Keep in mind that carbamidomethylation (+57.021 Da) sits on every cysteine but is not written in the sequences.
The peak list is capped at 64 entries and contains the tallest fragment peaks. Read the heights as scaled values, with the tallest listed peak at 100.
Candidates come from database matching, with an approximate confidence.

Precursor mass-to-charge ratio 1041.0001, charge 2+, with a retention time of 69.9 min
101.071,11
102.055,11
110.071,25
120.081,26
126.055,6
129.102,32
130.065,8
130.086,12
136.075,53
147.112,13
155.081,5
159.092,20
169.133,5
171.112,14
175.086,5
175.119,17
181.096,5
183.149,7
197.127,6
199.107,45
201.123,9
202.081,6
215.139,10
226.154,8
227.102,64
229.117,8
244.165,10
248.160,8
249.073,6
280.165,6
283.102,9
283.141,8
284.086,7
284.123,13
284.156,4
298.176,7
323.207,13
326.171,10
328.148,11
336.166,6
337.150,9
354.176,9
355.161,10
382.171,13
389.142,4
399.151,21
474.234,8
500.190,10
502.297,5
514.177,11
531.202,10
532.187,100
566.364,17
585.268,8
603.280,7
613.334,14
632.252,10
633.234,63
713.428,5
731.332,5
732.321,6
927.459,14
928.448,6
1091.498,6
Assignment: QGYGLTETTSAILITPEGDD [tentative]
Fragment annotation: 532.187 y5, 633.234 y6, 136.075 imm Y, 399.151 int(PEGD), 284.123 int(PEG), 102.055 imm E, 328.148 int(TPE), 514.177 y5-H2O, 101.071 a1, 603.280 b6-NH3, 1091.498 b11-H2O, 732.321 b7-NH3, 249.073 y2, 731.332 b7-H2O, 389.142 b4-NH3

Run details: Digestion: trypsin. Data were collected with HCD fragmentation on Q Exactive.